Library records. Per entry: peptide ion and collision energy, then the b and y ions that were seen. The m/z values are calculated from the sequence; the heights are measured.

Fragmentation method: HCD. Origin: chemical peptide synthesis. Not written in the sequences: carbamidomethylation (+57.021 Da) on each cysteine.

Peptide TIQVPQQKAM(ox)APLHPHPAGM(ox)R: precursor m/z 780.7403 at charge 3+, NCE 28
[175.119]=4 y1
[215.139]=18 b2
[343.198]=73 b3
[391.192]=7 y7^2+
[442.266]=21 b4
[547.266]=7 y5
[564.790]=5 y10^2+
[709.345]=17 y13^2+
[773.393]=4 y14^2+
[780.422]=69 b14^2+
[949.977]=100 y17^2+
[999.512]=12 y18^2+
[1031.520]=6 y9
[1063.541]=7 y19^2+

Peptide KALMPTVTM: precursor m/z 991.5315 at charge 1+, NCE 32
[200.139]=4 b2
[251.106]=18 y2
[313.223]=15 b3
[350.174]=9 y3
[444.264]=84 b4
[541.317]=5 b5
[548.275]=100 y5
[642.364]=9 b6
[679.315]=22 y6
[741.433]=35 b7
[842.480]=12 b8

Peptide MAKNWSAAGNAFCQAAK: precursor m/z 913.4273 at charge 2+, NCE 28
[147.113]=9 y1
[218.150]=15 y2
[289.187]=11 y3
[331.180]=23 b3
[417.246]=12 y4
[445.223]=55 b4
[577.276]=25 y5
[631.302]=41 b5
[718.334]=16 b6
[724.345]=21 y6
[769.337]=2 b14^2+
[789.371]=24 b7
[795.382]=17 y7
[804.856]=4 b15^2+
[812.388]=73 y15^2+
[840.375]=6 b16^2+
[847.907]=15 y16^2+
[860.408]=26 b8
[909.425]=13 y8
[917.430]=3 b9
[966.446]=71 y9
[1031.473]=7 b10
[1037.483]=63 y10
[1102.510]=6 b11
[1108.520]=55 y11
[1195.552]=100 y12
[1249.578]=6 b12
[1381.632]=43 y13
[1409.609]=2 b13
[1495.675]=37 y14

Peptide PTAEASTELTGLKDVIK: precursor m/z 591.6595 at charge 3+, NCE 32
[147.113]=76 y1
[199.108]=60 b2
[260.197]=24 y2
[270.145]=100 b3
[359.265]=19 y3
[386.750]=10 y7^2+
[399.187]=25 b4
[437.274]=30 y8^2+
[470.225]=25 b5
[474.292]=18 y4
[493.816]=15 y9^2+
[557.257]=9 b6
[558.337]=6 y10^2+
[602.387]=18 y5
[608.861]=13 y11^2+
[652.377]=25 y12^2+
[658.304]=6 b7
[687.896]=43 y13^2+
[707.857]=35 b14^2+
[715.471]=7 y6
[752.417]=34 y14^2+
[757.391]=9 b15^2+
[772.493]=64 y7
[787.347]=28 b8
[787.935]=74 y15^2+
[838.459]=50 y16^2+
[873.540]=78 y8
[900.431]=8 b9
[986.624]=30 y9
[1115.667]=16 y10
[1303.747]=11 y12
[1374.784]=7 y13